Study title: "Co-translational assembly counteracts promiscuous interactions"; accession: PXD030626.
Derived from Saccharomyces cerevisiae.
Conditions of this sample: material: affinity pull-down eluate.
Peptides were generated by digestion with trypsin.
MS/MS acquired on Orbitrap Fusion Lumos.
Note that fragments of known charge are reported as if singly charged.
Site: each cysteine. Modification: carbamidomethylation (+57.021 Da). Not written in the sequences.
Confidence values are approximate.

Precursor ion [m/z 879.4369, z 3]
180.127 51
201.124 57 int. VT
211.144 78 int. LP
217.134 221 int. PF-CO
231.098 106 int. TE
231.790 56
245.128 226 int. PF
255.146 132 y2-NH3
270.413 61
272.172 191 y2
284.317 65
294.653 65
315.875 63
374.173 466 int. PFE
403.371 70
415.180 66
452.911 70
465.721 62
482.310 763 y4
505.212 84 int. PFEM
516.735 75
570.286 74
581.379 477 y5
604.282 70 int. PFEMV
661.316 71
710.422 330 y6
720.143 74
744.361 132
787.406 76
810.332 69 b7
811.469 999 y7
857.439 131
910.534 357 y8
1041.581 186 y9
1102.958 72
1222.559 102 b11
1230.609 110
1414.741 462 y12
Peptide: DSYPFEAGLELPFEMVTEVPIPR (90%)
Modifications: none | Chemical formula: C122H182N26O37S | Calculated monoisotopic mass: 2635.2880 Da | Intensity explained: 79% | Bonds covered: 9 of 22 | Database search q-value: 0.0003 | Order not shown by the fragments: D1-A7, G8-L11, P12-E14, P20-I21, P22-R23